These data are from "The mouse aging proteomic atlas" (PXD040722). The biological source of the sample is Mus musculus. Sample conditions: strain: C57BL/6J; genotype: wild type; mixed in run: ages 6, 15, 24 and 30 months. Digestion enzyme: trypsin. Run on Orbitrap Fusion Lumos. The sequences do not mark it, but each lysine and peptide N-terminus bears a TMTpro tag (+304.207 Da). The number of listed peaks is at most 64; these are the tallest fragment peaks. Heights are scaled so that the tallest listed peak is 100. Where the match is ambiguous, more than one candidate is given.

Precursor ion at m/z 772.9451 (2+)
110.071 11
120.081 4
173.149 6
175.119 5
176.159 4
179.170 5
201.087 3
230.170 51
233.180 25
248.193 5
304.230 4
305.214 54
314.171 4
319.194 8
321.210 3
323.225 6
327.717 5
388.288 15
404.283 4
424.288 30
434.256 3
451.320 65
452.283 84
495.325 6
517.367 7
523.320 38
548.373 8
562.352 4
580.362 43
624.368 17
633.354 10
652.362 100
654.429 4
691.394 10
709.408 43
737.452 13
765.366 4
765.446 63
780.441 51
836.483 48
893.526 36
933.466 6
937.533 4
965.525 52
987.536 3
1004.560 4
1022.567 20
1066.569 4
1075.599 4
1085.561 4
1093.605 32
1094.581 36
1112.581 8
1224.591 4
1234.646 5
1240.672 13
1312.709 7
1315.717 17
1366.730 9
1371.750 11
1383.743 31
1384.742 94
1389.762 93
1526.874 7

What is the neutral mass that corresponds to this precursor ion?
By the relation M = (m/z − 1.00728) × 2, M is 1543.876 Da.

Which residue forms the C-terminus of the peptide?
K = lysine.

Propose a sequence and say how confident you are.
FAELAEEK [99%]

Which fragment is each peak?
120.081  Imm-F
201.087  internal AE
305.214  tag ion
314.171  internal AEL
424.288  a1
451.320  y1
452.283  b1
495.325  a2
523.320  b2
562.352  y2-H2O
580.362  y2
624.368  a3
652.362  b3
691.394  y3-H2O
709.408  y3
737.452  a4
765.446  b4
780.441  y4
836.483  b5
893.526  y5
937.533  a6
965.525  b6
1004.560  y6-H2O
1022.567  y6
1075.599  y7-H2O
1093.605  y7

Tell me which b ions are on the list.
b1, b2, b3, b4, b5 and b6.

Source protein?
Odorant-binding protein 1a (Obp1a, Q9D3H2), residues 138 to 145.